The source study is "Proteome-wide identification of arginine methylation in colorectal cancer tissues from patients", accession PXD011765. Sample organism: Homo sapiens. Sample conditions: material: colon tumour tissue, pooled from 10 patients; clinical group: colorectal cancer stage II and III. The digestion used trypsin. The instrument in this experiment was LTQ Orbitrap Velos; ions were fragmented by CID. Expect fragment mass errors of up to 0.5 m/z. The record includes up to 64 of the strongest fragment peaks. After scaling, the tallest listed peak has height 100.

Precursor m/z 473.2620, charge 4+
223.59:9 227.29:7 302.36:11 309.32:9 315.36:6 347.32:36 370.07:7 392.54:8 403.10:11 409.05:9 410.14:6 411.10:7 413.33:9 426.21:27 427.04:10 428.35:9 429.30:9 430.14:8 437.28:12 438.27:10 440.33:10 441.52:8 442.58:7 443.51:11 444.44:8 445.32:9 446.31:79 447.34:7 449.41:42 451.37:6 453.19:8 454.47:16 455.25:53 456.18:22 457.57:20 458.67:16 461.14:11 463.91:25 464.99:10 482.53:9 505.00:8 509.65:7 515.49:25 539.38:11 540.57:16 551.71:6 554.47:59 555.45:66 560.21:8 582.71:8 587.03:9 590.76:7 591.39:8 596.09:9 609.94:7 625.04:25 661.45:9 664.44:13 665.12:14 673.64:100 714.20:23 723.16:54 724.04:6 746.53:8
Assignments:
y3 347.32
y4 446.31
y9++ 505.00
y10++ 554.47
y12++ 661.45
y14++ 746.53
y16+++ 555.45
b2 227.29
b12++ 625.04
b13++ 673.64
b14++ 723.16
y4 13C 447.34
First choice: LITAIGDVVNHDPVVGDR
Assignment confidence: 0.85
Matched intensity: 42%; Cleavages seen: 9 of 17; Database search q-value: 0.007; Protein: Glycogen phosphorylase, muscle form (PYGM, P00489); Location: 623-640; Taxon: Oryctolagus cuniculus; Residues whose order the peaks leave open: T3-A4, I5-G6, D7-V8, N10-D12, G16-R18